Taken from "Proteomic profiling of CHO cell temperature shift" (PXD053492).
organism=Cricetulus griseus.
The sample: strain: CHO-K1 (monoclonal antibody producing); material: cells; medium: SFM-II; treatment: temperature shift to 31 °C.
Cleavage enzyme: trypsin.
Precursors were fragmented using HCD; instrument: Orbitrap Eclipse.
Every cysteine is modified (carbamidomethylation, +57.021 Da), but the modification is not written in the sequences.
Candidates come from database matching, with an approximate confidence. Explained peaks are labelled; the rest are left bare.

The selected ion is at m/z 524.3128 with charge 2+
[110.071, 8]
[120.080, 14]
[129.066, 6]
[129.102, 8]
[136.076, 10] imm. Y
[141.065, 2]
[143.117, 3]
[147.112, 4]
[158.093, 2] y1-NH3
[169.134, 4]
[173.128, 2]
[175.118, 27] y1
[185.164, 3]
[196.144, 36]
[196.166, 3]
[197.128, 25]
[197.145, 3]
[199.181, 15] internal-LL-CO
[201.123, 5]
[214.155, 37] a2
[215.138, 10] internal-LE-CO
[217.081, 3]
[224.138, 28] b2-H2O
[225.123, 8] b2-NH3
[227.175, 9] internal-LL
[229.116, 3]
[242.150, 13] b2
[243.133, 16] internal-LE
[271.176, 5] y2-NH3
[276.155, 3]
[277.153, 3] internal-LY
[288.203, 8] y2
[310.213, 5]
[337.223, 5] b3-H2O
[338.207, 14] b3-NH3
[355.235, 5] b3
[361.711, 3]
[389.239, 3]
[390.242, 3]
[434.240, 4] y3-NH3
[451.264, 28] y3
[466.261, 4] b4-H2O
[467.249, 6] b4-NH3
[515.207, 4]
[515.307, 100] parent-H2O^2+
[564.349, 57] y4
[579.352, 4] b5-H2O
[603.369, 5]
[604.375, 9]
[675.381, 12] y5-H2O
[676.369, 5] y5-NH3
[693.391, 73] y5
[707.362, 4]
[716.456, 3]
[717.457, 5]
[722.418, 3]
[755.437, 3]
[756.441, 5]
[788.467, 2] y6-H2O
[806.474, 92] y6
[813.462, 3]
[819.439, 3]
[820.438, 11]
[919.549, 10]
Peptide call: QLLELYLR - 0.99
Modifications: none; Molecular formula: C49H82N12O13; Theoretical neutral mass: 1046.6124 Da; Mass error: -1.3 ppm; Matched intensity: 74%; Taxon: Cricetulus griseus; Measured neutral mass: 1046.611 Da; Stretches of unproven order: Q1-L2